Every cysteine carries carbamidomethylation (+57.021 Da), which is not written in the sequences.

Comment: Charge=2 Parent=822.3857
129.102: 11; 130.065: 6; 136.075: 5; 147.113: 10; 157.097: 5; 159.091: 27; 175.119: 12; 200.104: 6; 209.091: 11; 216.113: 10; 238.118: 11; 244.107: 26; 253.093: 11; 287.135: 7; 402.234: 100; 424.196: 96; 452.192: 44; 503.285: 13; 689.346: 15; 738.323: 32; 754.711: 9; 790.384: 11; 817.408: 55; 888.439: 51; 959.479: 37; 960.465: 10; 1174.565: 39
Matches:
* EPGWSQAAGAGETPGTK | 99%
Modified residues: none
Elemental formula: C70H106N20O26
Precursor mass error: -1.1 ppm
Bonds covered: 8 of 16
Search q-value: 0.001
Protein: RRM domain-containing protein (PANT1444_LOCUS5864, A0A7S0EBC7)
Measured neutral mass: 1642.757 Da
Fragment ions: y4 at 402.234; y9 at 817.408; y10 at 888.439; b4-H2O at 452.192; y13 at 1174.565; y11 at 959.479; b7-H2O at 738.323; W immonium at 159.091; int. GW at 244.107; y7 at 689.346; y5 at 503.285; y1-H2O at 129.102; b2-H2O at 209.091; y1 at 147.113; int. GW-CO at 216.113; int. SQA at 287.135; int. QA at 200.104

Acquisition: The analysed material came from Phaeocystis antarctica. Proteins were subjected to digestion with trypsin. Instrument of acquisition: Q Exactive.